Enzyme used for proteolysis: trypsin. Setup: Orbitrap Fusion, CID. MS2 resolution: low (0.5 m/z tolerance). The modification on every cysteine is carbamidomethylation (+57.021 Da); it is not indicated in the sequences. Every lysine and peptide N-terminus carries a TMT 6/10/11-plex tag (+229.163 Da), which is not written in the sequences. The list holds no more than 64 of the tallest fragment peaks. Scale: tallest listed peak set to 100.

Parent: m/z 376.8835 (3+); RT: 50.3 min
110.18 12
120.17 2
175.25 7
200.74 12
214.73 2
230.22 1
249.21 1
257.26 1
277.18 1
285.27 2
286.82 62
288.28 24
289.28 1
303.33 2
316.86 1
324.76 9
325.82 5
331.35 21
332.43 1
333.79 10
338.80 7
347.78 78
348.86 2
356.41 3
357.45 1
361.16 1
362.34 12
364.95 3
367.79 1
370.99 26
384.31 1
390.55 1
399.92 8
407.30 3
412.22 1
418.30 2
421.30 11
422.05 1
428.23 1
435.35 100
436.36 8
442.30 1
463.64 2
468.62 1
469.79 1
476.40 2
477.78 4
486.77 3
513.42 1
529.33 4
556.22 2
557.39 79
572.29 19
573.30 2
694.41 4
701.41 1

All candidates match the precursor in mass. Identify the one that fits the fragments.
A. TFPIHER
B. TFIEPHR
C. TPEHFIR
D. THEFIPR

C
Matched b and y ions per candidate: 6 for A, 5 for B, 14 for C and 5 for D.

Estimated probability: 0.99
Ions assigned: [(110.18, "immonium H"), (120.17, "immonium F"), (175.25, "y1"), (286.82, "y4++"), (288.28, "y2"), (331.35, "b1"), (338.80, "b4-H2O++"), (347.78, "b4++"), (370.99, "precursor-H2O+++"), (399.92, "y6++"), (421.30, "b5++"), (435.35, "y3"), (436.36, "y3 isotope"), (477.78, "b6++"), (529.33, "a3"), (557.39, "b3"), (572.29, "y4"), (573.30, "y4 isotope"), (694.41, "b4")]